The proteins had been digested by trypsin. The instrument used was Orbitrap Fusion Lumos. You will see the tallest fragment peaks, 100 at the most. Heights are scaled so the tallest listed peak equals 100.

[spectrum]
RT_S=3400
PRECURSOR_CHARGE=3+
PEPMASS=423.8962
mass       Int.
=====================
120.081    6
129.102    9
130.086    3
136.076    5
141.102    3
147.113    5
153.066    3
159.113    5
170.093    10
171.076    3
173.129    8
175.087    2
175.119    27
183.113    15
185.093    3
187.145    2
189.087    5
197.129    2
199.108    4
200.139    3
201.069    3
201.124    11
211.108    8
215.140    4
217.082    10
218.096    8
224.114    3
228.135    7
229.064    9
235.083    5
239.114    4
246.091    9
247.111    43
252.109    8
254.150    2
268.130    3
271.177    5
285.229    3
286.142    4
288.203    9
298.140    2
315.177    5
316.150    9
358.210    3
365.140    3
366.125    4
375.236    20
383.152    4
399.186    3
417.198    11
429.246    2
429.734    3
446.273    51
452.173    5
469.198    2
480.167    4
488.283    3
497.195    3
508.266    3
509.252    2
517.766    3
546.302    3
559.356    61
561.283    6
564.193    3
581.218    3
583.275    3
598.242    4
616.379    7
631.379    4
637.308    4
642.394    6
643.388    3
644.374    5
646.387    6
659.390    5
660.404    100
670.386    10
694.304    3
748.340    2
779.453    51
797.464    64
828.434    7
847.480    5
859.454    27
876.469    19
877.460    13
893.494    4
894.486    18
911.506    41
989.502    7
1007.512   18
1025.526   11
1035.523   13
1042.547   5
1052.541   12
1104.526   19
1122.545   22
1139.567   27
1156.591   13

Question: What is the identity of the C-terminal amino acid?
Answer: Arginine (R).

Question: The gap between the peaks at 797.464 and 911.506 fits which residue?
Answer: Delta = 114.042; match: asparagine (N) (residue mass 114.043).

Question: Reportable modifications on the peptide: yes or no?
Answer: No.

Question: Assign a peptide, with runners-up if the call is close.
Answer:
* LNMNHTLASIR - very high, 99%

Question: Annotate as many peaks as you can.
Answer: [(175.119, "y1 +R"), (288.203, "y2 +I"), (375.236, "y3 +S"), (446.273, "y4 +A"), (559.356, "y5 +L"), (660.404, "y6 +T"), (797.464, "y7 +H"), (911.506, "y8 +N"), (1042.547, "y9 +M"), (1156.591, "y10 +N"), (228.135, "b2 +LN"), (271.177, "y2-NH3"), (358.210, "y3-NH3"), (429.246, "y4-NH3"), (642.394, "y6-H2O"), (779.453, "y7-H2O"), (893.494, "y8-H2O"), (894.486, "y8-NH3"), (1025.526, "y9-NH3"), (1139.567, "y10-NH3"), (211.108, "b2-NH3"), (694.304, "b6-NH3"), (200.139, "a2"), (173.129, "internal SI-CO"), (183.113, "internal SI-H2O"), (187.145, "internal TL-CO"), (197.129, "internal TL-H2O"), (201.124, "internal SI"), (215.140, "internal TL"), (218.096, "internal NM-CO"), (224.114, "internal NH-CO"), (239.114, "internal HT"), (246.091, "internal NM"), (252.109, "internal NH"), (383.152, "internal MNH"), (497.195, "internal NMNH")]

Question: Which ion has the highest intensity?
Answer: Peak at m/z 660.404, assigned y6: the last 6 residues (TLASIR), charge 1+.